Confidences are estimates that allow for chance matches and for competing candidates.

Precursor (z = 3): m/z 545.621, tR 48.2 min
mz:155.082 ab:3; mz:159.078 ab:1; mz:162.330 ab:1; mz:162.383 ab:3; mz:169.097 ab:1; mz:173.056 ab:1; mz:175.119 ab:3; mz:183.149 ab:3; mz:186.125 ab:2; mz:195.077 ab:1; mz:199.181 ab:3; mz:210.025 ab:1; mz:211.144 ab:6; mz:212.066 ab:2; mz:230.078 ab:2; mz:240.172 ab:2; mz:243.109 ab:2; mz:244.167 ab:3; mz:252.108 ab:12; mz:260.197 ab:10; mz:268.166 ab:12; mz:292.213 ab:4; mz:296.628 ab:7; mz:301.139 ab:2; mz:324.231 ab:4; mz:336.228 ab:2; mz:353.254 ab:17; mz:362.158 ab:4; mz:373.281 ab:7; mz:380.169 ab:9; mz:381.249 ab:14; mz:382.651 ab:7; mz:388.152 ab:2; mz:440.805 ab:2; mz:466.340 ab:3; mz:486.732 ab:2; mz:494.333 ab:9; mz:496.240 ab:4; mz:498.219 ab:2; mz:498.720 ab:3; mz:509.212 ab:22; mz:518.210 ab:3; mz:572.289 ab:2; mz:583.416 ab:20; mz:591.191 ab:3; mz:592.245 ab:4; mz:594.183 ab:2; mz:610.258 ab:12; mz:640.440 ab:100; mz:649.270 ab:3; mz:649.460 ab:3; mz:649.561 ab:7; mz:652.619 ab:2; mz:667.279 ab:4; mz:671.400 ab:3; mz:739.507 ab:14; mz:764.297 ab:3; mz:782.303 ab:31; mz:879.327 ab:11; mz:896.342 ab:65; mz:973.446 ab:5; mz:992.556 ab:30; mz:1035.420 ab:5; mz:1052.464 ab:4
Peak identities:
260.20,y2 +LK
373.28,y3 +I
583.42,y5 +PL
292.21,y5^2+
640.44,y6 +G
739.51,y7 +V
252.11,b2 +HN
380.17,b3 +Q
509.21,b4 +E
610.26,b5 +T
667.28,b6 +G
782.30,b7 +D
896.34,b8 +N
498.22,b9^2+ +V
362.16,b3-H2O
592.25,b5-H2O
296.63,b5-H2O^2+
649.27,b6-H2O
764.30,b7-H2O
382.65,b7-H2O^2+
879.33,b8-NH3
1035.42,b10-NH3
518.21,b10-NH3^2+
155.08,int(GP)
159.08,int(TG)
173.06,int(GD)
183.15,int(PL-CO)
211.14,int(PL)
230.08,int(DN)
243.11,int(NQ)
268.17,int(GPL)
381.25,int(GPLI)
Best hit: HNQETGDNVGPLILK
Estimated confidence: 0.50
Other possibilities: HNQETGDNVGPLIIK (confidence 0.50)
The I/L forms fit the peaks equally well.

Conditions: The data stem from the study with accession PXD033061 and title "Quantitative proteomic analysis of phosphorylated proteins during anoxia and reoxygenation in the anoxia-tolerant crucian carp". The biological material was derived from Carassius carassius. Peptides were produced with trypsin as the protease. For these measurements the instrument was Q Exactive.